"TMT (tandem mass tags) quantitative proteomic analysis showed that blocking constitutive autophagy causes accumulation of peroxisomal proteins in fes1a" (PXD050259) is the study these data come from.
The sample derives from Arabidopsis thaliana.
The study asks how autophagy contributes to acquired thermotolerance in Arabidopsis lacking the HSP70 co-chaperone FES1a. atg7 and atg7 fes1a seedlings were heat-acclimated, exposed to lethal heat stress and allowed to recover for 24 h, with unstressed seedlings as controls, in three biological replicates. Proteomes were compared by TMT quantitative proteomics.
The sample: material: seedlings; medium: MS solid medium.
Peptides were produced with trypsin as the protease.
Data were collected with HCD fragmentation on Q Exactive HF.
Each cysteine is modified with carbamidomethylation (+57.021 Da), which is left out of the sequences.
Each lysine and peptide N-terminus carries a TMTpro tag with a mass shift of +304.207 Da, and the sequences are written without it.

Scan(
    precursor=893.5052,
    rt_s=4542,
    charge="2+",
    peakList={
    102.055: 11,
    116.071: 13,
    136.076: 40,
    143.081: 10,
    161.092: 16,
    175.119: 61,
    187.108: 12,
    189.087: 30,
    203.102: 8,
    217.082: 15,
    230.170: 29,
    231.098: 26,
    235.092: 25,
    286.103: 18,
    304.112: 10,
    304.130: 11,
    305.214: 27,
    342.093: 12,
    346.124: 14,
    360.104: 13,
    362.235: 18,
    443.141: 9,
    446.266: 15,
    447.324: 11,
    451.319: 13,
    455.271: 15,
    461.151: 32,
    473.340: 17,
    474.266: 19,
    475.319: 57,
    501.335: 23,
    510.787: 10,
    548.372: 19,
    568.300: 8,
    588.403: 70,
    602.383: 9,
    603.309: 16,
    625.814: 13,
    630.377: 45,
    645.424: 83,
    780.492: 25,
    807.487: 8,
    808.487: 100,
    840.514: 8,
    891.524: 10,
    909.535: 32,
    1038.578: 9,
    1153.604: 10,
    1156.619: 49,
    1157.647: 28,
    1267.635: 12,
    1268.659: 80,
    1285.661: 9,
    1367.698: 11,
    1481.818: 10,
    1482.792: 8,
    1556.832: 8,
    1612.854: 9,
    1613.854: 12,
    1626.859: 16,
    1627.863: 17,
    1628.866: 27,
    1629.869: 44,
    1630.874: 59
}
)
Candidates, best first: {"PVEPLTLEEIADR": "99%"}
Modifications: only the fixed ones; Chemical formula: C73[13C]7H133N17[15N]2O26; Calculated monoisotopic mass: 1784.9845 Da; Error: +6.4 ppm; Intensity explained: 20%; Backbone bonds with an ion: 6 of 12; Measured neutral mass: 1784.996 Da; Cleavage: one end was not made by the enzyme
Annotation:
175.119	y1+ +R
474.266	y4+ +IAD
603.309	y5+ +E
1156.619	y10+
1285.661	y11+ +E
501.335	b2+ +PV
630.377	b3+ +E
840.514	b5+ +PL
1367.698	y12-NH3+
473.340	a2+
602.383	a3+
102.055	imm E
305.214	whole tag